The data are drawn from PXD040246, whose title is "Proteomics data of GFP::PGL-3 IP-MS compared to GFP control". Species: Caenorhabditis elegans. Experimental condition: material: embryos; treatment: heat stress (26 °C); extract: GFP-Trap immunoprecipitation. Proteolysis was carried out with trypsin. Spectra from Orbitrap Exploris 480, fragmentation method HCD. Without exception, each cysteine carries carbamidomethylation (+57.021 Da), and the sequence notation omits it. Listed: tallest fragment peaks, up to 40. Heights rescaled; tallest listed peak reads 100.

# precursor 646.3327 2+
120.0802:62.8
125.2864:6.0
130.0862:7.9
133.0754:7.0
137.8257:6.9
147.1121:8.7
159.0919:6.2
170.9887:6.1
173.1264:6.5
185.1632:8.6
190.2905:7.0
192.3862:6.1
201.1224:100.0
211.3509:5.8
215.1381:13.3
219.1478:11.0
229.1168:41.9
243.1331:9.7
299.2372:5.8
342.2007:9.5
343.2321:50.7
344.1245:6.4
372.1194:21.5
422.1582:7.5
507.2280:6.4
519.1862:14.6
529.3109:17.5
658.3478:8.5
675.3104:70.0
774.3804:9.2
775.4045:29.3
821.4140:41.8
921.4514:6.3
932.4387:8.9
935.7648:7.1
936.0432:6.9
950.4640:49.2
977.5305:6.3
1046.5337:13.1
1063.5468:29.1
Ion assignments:
ion	m/z
y1 +K	147.1121
y3 +PV	343.2321
y4 +W	529.3109
y5 +E	658.3478
y6 +Y	821.4140
y7 +E	950.4640
y8 +I	1063.5468
b2 +DI	229.1168
b3 +I	342.2007
y1-NH3	130.0862
y7-H2O	932.4387
a2	201.1224
internal-IE-CO	215.1381
internal-IE	243.1331
immonium W	159.0919
Candidate peptides:
  DIIEYEWPVK, very high, 99%
Formula: C62H90N12O18
Calculated monoisotopic mass: 1290.6496 Da
Mass error: +1.0 ppm
Share of listed intensity explained: 54%
Source protein: PHD finger protein 10 (phf-10, Q2A950)
Residues: 61-70
Precursor neutral mass: 1290.651 Da